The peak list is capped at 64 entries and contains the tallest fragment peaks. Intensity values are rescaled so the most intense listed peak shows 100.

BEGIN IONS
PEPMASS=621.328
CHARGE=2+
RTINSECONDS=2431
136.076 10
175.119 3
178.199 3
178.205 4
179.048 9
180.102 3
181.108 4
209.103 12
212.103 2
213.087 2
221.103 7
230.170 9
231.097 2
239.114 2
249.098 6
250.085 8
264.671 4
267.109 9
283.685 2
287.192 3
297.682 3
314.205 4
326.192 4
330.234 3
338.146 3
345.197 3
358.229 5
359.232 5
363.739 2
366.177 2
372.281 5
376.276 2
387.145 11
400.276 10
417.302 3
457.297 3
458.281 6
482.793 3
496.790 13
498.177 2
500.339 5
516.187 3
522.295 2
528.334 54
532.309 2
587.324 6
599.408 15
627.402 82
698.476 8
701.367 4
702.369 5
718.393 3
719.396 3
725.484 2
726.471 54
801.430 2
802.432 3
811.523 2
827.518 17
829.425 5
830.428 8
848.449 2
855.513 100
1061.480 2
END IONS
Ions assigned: [(179.048, "y1 +C[+57.0215]"), (250.085, "y2 +A"), (387.145, "y3 +H"), (516.187, "y4 +E"), (287.192, "b1 +[+229.1629]-G"), (400.276, "b2 +L"), (528.334, "b3 +Q"), (627.402, "b4 +V"), (726.471, "b5 +V"), (855.513, "b6 +E"), (496.790, "b7++ +H"), (532.309, "b8++ +A"), (498.177, "y4-H2O"), (372.281, "a2"), (500.339, "a3"), (599.408, "a4"), (698.476, "a5"), (827.518, "a6"), (181.108, "internal-HA-CO"), (209.103, "internal-HA"), (239.114, "internal-EH-CO"), (249.098, "internal-EH-H2O"), (267.109, "internal-EH"), (338.146, "internal-EHA"), (366.177, "internal-VEH"), (230.170, "whole tag")]
Top candidate: [+229.1629]-GLQVVEHAC[+57.0215] (confidence 99%)
Modified residues: a TMT 6/10/11-plex tag on the N-terminus and carbamidomethylation on C9; Formula: C50[13C]4H89N14[15N]O16S; Calculated mass: 1240.6437 Da; Matched intensity: 77%; Backbone bonds with an ion: 8 of 8; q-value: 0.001; Protein: Methylmalonate-semialdehyde/malonate-semialdehyde dehydrogenase [acylating], mitochondrial (Aldh6a1, Q9EQ20); Measured neutral mass: 1240.641 Da; Termini: one end was not made by the enzyme

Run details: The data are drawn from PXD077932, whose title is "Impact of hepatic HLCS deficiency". The sample was taken from Mus musculus. Recorded for this sample: run type: fraction series; material: liver; genotype: Hlcs floxed; time: 24 h fasted; tmt mix: eGFP-injected control and iCre-injected Hlcs liver knockout; fraction: 17. Protease for the digest: trypsin. Tandem mass spectra were obtained on Orbitrap Fusion Lumos by means of HCD fragmentation.